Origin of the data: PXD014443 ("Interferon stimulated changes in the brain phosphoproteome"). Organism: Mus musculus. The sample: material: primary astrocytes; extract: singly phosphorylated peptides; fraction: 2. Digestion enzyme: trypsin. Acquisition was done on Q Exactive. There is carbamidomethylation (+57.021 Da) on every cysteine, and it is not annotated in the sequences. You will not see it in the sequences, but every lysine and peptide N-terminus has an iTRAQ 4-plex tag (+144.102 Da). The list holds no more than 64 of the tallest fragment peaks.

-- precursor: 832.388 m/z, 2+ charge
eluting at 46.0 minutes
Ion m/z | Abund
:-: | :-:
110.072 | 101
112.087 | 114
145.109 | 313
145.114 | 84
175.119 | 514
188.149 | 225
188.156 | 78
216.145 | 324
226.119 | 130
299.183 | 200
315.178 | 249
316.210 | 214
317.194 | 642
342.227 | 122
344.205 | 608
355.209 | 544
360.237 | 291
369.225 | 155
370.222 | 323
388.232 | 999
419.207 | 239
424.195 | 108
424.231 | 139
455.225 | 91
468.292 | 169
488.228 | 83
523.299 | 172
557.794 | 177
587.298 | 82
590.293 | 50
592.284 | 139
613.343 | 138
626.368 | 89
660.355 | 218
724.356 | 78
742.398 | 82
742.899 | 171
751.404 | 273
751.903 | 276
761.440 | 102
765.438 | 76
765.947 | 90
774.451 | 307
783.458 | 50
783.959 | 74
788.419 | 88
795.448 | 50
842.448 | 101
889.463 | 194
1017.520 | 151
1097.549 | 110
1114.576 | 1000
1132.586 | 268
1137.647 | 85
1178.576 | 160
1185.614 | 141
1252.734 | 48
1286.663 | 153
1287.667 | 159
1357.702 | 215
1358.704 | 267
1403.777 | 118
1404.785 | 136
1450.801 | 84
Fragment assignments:
175.119	y1
419.207	y3
216.145	b1
317.194	b2
388.232	b3
613.343	b5
842.448	b7
355.209	y3-CH4SO
488.228	y4-H3PO4
587.298	y5-H3PO4
724.356	y6-H3PO4
1178.576	y10-H3PO4
299.183	b2-H2O
370.222	b3-H2O
188.149	a1
360.237	a3
455.225	PQTQ internal
592.284	PQTQH internal
110.072	H immonium
112.087	R-NH3 immonium
145.109	whole tag
Matches: {"ATAPQTQHVS(ph)PM(ox)R": "very high"}
Modifications: phosphorylation on S10 and oxidation on M12; Formula: C63[13C]3H111N21[15N]O24PS; Monoisotopic mass: 1662.7671 Da; Organism: Mus musculus; Residues whose order the peaks leave open: P4-Q5, T6-Q7, H8-S10, P11-M12